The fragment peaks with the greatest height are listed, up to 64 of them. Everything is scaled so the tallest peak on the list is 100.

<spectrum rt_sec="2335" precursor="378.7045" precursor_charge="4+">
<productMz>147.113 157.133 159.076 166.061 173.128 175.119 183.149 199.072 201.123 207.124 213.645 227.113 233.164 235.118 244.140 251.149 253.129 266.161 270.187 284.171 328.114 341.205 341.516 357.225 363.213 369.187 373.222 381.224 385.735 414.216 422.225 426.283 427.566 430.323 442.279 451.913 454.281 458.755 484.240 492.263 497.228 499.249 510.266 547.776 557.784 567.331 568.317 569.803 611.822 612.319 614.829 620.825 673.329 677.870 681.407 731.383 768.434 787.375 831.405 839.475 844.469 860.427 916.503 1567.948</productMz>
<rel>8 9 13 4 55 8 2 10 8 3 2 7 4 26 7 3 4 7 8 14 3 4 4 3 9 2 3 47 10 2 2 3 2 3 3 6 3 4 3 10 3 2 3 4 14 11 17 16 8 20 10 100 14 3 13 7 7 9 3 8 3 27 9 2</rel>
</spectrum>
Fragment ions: y1 = 147.11, b2 = 159.08, internal SL-28 = 173.13, internal SL = 201.12, internal PH-28 = 207.12, internal PH = 235.12, internal SR = 244.14, y2-18 = 266.16, y2 = 284.17, internal LSR = 357.23, b7(2+) = 363.21, y3 = 381.22, y10(3+) = 414.22, y11(3+) = 451.91, y4-18 = 492.26, y4 = 510.27, b10-17(2+) = 557.78, y10-18(2+) = 611.82, y10-17(2+) = 612.32, y10(2+) = 620.83, y5 = 673.33, y6 = 787.38, b8 = 839.48
First choice: ASLSRPLNYEPHK (99%)
PTMs: none; Elemental formula: C67H106N20O20; Monoisotopic mass: 1510.7892 Da; Explained intensity: 62%; Backbone bonds with an ion: 8 of 12; Protein match: Nucleolar and spindle-associated protein 1 (NUSAP1, Q9BXS6); Residues: 362-374; Measured neutral mass: 1510.789 Da; Order not fixed by the main ion series: A1-S2, S4-L7

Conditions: The sample under study is from Homo sapiens. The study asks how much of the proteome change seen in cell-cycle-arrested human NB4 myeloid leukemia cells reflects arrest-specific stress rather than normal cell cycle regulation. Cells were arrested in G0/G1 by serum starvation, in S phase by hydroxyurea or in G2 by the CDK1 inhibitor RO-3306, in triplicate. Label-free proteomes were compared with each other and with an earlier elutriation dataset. Experimental condition: strain: NB4; material: cells; medium: RPMI-1640; method: label-free nanoLC-MS/MS, Q Exactive, Top10 HCD. The protease used was trypsin. The fragmentation method was HCD.